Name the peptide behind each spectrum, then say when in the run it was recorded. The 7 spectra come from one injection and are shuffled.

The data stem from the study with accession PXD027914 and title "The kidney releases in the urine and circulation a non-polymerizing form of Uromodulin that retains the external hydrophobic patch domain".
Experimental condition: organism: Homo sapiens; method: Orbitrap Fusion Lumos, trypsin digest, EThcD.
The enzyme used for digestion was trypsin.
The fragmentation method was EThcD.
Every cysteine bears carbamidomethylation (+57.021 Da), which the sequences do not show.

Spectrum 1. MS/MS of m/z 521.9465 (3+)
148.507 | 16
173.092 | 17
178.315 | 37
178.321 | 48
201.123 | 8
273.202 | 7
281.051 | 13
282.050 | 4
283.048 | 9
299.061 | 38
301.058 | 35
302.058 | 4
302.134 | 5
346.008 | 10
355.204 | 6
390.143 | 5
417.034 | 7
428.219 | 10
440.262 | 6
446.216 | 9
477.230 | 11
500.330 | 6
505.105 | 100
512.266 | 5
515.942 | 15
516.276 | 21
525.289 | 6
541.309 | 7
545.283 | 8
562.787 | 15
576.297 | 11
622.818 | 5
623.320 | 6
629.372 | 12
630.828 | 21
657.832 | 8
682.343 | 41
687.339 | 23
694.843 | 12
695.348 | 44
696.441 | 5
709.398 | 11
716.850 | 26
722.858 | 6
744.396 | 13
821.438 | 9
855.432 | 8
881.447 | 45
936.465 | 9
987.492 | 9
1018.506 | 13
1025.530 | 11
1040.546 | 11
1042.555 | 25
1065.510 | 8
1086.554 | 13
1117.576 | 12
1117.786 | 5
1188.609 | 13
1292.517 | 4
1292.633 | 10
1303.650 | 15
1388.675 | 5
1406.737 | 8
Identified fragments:
y4: 440.262
y5 +T: 541.309
y7 +PA: 709.398
y7²⁺: 355.204
z5: 525.289
z8 +QPA: 821.438
z9 +D: 936.465
z10 +E: 1065.510
z12 +QV: 1292.633
b7: 855.432
b7²⁺: 428.219
b9²⁺ +PA: 512.266
b10²⁺ +T: 562.787
c2 +VR: 273.202
c4 +QV: 500.330
c5 +E: 629.372
c6 +D: 744.396
c9 +QPA: 1040.546
c13: 1406.737
precursor-H2O³⁺: 515.942
precursor-H2O³⁺+i: 516.276
Putative IDs:
1) VRQVEDQPATPAPR (confidence 99%)
RT: 17.9 min

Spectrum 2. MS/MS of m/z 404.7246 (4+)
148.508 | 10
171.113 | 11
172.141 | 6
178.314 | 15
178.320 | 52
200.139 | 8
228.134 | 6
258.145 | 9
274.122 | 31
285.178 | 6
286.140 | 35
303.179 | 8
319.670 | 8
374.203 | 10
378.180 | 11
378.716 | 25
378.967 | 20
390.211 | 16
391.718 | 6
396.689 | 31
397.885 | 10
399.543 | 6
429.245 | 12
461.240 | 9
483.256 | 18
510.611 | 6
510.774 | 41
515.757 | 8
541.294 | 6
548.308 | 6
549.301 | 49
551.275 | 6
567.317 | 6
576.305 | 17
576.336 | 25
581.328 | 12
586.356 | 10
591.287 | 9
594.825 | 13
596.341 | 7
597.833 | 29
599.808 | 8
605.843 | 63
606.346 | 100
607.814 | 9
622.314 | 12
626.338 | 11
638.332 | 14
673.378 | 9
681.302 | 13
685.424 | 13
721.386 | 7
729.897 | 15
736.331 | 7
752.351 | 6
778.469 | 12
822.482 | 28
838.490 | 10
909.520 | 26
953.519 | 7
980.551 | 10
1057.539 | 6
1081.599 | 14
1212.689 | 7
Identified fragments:
y8²⁺: 461.240
y9²⁺ +V: 510.774
y10²⁺ +I: 567.317
z11²⁺: 594.825
b2 +AK: 200.139
b5 +PDA: 483.256
b6 +I: 596.341
b14²⁺: 721.386
c4: 429.245
c14²⁺: 729.897
Putative IDs:
1) AKPDAIVMHPGPINR (confidence 99%)
RT: 36.3 min

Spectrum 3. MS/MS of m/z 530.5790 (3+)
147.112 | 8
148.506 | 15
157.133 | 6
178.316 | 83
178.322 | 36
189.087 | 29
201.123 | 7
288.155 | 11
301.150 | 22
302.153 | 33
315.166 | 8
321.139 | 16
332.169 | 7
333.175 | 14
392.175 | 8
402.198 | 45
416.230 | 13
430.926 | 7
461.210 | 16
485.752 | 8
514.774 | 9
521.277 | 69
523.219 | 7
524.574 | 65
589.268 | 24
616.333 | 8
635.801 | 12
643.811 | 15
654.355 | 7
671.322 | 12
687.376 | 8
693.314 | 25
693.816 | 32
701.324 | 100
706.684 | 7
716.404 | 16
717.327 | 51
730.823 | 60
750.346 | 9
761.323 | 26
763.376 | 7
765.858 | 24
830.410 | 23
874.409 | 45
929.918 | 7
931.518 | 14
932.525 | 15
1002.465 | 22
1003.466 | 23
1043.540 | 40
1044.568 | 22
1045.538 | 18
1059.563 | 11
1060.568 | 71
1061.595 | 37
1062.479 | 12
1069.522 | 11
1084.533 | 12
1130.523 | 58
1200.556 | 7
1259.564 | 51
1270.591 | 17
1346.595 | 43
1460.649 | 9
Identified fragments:
y1 +K: 147.112
y9: 1084.533
y11²⁺ +AM: 643.811
y12²⁺ +D: 701.324
z3 +SNK: 332.169
z4 +E: 461.210
z5 +Q: 589.268
z6 +Q: 717.327
z7 +L: 830.410
z11: 1270.591
z11²⁺: 635.801
z12²⁺ +D: 693.314
b2 +ST: 189.087
c3 +STD: 321.139
c4 +A: 392.175
c5 +M: 523.219
c7 +TH: 761.323
c8 +L: 874.409
c9 +Q: 1002.465
c10 +Q: 1130.523
c11 +E: 1259.564
c12 +S: 1346.595
c13 +N: 1460.649
c13²⁺: 730.823
z3+H: 333.175
z9+H: 1069.522
precursor-H2O³⁺: 524.574
z12²⁺+i: 693.816
c9+i: 1003.466
Putative IDs:
1) STDAMTHLQQESNK (confidence 99%)
RT: 18.6 min

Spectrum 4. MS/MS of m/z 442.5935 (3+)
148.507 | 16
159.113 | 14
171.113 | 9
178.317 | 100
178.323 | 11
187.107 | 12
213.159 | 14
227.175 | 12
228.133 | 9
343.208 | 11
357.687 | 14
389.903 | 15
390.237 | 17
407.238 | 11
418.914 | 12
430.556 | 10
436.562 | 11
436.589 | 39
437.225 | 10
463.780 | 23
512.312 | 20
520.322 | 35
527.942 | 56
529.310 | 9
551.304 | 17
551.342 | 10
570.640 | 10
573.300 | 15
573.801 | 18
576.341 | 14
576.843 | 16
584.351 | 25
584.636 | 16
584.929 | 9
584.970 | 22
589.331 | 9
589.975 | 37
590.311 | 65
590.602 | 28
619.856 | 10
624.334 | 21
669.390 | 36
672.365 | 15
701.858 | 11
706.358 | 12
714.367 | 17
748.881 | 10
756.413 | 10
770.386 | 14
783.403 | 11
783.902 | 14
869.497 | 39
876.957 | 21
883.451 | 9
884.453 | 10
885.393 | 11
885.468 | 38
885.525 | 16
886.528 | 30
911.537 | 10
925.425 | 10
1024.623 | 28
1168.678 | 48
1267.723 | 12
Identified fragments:
y5: 529.310
y6²⁺ +R: 343.208
y7²⁺ +Q: 407.238
y8²⁺ +L: 463.780
y9²⁺ +L: 520.322
y10²⁺ +Q: 584.351
y10³⁺: 389.903
y11³⁺ +S: 418.914
z6: 669.390
z9²⁺ +LLQ: 512.312
z11²⁺ +SQ: 619.856
c8: 911.537
c9 +I: 1024.623
c11 +SG: 1168.678
b6-NH3: 624.334
precursor-H2O³⁺: 436.589
y10³⁺+i: 390.237
Putative IDs:
1) ASQLLQRPISGR (confidence 99%)
RT: 28.1 min

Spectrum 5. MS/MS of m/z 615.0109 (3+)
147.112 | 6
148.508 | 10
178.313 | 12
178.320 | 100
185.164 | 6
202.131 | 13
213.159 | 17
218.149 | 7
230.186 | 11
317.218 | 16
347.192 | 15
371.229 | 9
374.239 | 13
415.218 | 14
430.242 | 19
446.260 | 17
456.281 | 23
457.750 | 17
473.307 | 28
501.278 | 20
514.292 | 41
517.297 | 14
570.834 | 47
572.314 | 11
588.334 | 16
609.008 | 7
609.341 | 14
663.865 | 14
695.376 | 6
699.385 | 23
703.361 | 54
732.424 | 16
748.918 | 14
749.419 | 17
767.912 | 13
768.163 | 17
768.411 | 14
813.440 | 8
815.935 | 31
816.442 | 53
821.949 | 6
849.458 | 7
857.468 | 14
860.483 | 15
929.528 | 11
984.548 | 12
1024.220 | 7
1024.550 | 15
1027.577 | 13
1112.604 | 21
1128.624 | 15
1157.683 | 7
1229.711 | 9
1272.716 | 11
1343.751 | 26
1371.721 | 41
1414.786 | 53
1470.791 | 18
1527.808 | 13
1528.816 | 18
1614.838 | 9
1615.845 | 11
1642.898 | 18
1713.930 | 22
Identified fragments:
y1 +K: 147.112
y2 +A: 218.149
y3 +E: 347.192
y4 +V: 446.260
y5 +A: 517.297
y6 +A: 588.334
y7 +D: 703.361
y8 +L: 816.442
y9 +L: 929.528
y11 +QA: 1128.624
y17²⁺: 815.935
z2 +AK: 202.131
z4 +VE: 430.242
z5 +A: 501.278
z6 +A: 572.314
z10: 984.548
z11 +Q: 1112.604
z14 +TAS: 1371.721
z15 +V: 1470.791
z16 +G: 1527.808
z17 +S: 1614.838
b2 +IV: 213.159
b5 +SGV: 456.281
b11: 1027.577
c2 +IV: 230.186
c3 +S: 317.218
c4 +G: 374.239
c5 +V: 473.307
c8 +TAS: 732.424
c9 +Q: 860.483
c12 +ALL: 1157.683
c13 +D: 1272.716
c14 +A: 1343.751
c15 +A: 1414.786
c17 +VE: 1642.898
c18 +A: 1713.930
z16+H: 1528.816
z17+H: 1615.845
a2: 185.164
precursor-H2O³⁺: 609.008
precursor-H2O³⁺+i: 609.341
Putative IDs:
1) IVSGVTASQALLDAAVEAK (confidence 99%)
RT: 118.3 min

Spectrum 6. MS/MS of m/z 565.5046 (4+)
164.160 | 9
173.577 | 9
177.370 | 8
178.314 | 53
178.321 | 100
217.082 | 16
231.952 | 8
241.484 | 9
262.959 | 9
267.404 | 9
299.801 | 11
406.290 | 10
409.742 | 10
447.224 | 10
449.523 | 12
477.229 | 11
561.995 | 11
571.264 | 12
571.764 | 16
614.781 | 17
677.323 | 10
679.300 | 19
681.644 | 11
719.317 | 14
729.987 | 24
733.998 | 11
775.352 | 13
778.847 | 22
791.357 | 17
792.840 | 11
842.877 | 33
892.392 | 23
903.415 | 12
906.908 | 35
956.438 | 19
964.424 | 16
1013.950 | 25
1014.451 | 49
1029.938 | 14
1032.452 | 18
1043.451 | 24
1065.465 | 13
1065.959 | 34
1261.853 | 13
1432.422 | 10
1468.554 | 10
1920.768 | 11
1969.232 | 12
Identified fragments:
y19³⁺: 681.644
z7: 775.352
z8 +Q: 903.415
z9 +E: 1032.452
z15²⁺: 792.840
z17²⁺ +AQ: 892.392
z18²⁺ +K: 956.438
z19²⁺ +D: 1013.950
z20³⁺ +E: 719.317
b2 +SE: 217.082
c4: 477.229
c11²⁺: 571.264
c12²⁺ +S: 614.781
c13²⁺ +E: 679.300
c15²⁺ +QA: 778.847
c16²⁺ +Q: 842.877
c17²⁺ +Q: 906.908
c18²⁺ +D: 964.424
c19²⁺ +M: 1029.938
c20²⁺ +A: 1065.465
c11²⁺+i: 571.764
z19²⁺+i: 1014.451
Putative IDs:
1) SEDKAQDAAAHSEQAQQDMAK (confidence 99%)
RT: 18.4 min

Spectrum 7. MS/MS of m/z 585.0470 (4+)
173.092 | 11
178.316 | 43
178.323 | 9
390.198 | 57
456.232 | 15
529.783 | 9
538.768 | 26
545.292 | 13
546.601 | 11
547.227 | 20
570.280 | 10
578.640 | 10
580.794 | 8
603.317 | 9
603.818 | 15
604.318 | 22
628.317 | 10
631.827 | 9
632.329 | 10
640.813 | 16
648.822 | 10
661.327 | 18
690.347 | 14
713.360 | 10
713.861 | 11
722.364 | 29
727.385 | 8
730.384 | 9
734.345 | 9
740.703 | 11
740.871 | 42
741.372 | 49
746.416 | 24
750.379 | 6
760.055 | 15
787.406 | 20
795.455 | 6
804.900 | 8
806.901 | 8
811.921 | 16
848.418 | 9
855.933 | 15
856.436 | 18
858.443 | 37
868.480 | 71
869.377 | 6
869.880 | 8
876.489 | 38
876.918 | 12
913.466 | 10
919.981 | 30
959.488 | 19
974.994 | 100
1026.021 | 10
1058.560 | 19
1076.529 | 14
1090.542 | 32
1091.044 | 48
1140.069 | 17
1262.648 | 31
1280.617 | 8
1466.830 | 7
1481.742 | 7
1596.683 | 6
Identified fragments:
y10²⁺: 648.822
y19³⁺: 722.364
z5: 628.317
z6 +V: 727.385
z7 +W: 913.466
z8 +Y: 1076.529
z8²⁺: 538.768
z10 +FG: 1280.617
z10²⁺: 640.813
z11²⁺ +V: 690.347
z12²⁺ +T: 740.871
z14²⁺ +GA: 804.900
z15²⁺ +S: 848.418
z17²⁺ +RP: 974.994
z20³⁺ +AAE: 740.703
b2 +TA: 173.092
b7: 713.360
c4: 390.198
c7 +RPS: 730.384
c8 +G: 787.406
c9 +A: 858.443
c10 +T: 959.488
c11 +V: 1058.560
c11²⁺: 529.783
c12²⁺ +F: 603.317
c13 +G: 1262.648
c13²⁺: 631.827
c16²⁺ +YWV: 855.933
c17²⁺ +K: 919.981
c19²⁺ +DP: 1026.021
c20²⁺ +E: 1090.542
z12+H: 1481.742
c5-H: 545.292
precursor-NH3⁴⁺: 580.794
c13²⁺+i: 632.329
z12²⁺+i: 741.372
c16²⁺+i: 856.436
c20²⁺+i: 1091.044
Putative IDs:
1) TAAERPSGATVFGYWVKDPER (confidence 99%)
RT: 76.1 min